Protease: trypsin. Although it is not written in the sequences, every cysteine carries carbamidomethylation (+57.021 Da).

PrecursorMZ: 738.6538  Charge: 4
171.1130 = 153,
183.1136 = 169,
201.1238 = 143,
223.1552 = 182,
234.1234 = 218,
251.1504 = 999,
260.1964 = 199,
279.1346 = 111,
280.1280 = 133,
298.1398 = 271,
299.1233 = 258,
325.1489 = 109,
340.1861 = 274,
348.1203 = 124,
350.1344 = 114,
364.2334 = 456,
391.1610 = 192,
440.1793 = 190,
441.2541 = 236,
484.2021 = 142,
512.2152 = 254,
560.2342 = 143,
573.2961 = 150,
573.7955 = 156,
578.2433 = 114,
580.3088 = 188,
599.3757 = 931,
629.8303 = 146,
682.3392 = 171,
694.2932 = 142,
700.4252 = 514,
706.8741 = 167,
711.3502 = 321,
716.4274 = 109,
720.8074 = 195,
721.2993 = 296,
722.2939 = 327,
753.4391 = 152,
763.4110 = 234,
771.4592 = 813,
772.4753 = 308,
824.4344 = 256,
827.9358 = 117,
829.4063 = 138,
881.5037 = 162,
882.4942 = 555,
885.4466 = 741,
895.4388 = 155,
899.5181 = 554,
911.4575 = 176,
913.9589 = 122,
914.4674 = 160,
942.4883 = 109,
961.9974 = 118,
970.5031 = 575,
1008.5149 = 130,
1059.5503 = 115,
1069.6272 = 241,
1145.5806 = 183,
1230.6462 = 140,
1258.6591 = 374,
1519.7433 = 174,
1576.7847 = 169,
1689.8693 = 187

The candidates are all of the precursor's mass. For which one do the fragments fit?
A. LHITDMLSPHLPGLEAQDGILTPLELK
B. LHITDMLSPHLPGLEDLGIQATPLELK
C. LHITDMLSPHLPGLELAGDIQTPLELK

B; LHITDMLSPHLPGLEDLGIQATPLELK. Looking at matched b and y ions, we get 17 for A, 22 for B and 17 for C.

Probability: 99%
Peak annotations:
171.1130,internal GL
183.1136,internal LS-H2O
201.1238,internal LS
223.1552,a2
251.1504,b2
260.1964,y2
340.1861,internal PLE
348.1203,internal TDM
364.2334,b3
441.2541,y8-H2O++
573.2961,b10++
573.7955,b10++ isotope
580.3088,b5
599.3757,y5
629.8303,b11++
700.4252,y6
706.8741,b13++
711.3502,b6
763.4110,b14++
771.4592,y7
824.4344,b7
827.9358,b15++
881.5037,y8-H2O
882.4942,y8-NH3
885.4466,b16++
899.5181,y8
911.4575,b8
970.5031,b18++
1008.5149,b9
1069.6272,y10
1145.5806,b10
1258.6591,b11